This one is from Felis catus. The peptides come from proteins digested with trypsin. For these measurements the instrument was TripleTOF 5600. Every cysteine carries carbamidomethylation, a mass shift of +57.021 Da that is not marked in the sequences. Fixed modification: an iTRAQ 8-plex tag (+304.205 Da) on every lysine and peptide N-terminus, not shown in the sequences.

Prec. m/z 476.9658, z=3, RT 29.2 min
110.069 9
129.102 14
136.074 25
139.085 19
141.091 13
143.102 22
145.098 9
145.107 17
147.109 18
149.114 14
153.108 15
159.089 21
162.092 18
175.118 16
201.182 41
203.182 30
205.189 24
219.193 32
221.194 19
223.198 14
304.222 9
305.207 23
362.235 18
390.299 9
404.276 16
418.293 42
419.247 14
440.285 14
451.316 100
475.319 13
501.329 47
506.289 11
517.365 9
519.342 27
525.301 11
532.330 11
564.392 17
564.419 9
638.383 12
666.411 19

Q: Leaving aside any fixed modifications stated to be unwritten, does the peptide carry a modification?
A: No modifications to list.

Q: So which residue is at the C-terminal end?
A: It is lysine (K).

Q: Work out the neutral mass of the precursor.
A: 1427.876 Da, from (m/z − 1.00728) × 3.

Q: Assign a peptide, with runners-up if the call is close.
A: LTFAQLK (fairly confident)

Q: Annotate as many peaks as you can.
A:
ion	m/z
a1	390.299
b1	418.293
y1	451.316
b2-H2O	501.329
b2	519.342
y2	564.392
b3	666.411

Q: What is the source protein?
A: Medium-chain acyl-CoA ligase ACSF2, mitochondrial (ACSF2, A0ABI8ADC0), residues 72 to 78.

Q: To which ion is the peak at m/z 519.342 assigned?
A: m/z 519.342, ion b2, the first 2 residues (LT), charge 1+.

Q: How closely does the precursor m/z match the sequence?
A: m/z calculated: 476.9727. Resulting error: -14.4 ppm.

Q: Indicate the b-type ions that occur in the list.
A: b1, b2 and b3.